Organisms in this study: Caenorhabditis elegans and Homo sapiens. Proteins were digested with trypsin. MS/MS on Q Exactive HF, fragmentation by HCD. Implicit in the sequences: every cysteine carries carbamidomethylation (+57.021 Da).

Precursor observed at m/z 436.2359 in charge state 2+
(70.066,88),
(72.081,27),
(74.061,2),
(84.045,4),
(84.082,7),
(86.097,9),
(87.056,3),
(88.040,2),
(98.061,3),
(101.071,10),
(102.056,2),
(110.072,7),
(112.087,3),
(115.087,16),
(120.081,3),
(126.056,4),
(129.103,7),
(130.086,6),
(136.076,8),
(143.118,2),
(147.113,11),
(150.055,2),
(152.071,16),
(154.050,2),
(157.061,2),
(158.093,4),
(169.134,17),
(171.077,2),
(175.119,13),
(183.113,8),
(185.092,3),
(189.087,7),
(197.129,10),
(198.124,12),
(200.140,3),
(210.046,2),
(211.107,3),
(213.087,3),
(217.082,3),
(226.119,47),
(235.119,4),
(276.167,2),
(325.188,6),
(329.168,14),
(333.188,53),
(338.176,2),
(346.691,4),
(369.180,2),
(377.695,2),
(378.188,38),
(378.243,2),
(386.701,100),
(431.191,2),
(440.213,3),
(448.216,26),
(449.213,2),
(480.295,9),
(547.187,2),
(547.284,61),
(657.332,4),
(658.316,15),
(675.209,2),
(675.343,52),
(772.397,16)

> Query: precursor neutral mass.
870.457 Da, the result of (m/z minus 1.00728) times 2.

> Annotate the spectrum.
ion	m/z
y7^2	386.701
imm. P	70.066
y5	547.284
y3	333.188
y6	675.343
PQ internal	226.119
y7-17^2	378.188
imm. V	72.081
y4	448.216
a2	169.134
y7	772.397
y6-17	658.316
y6-18^2	329.168
y1	175.119
PQ-28 internal	198.124
imm. Q	101.071
b2	197.129
b3	325.188
y6-18	657.332
imm. Q-17	84.045
y1-17	158.093
PQVD internal	440.213
imm. R-17	112.087
y4-17	431.191
imm. D	88.040
y6^2	338.176
y7-18^2	377.695
y2	276.167
imm. T	74.061

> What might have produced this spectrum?
VPQVDGTR (prob. 0.99)

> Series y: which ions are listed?
y1, y2, y3, y4, y5, y6 and y7.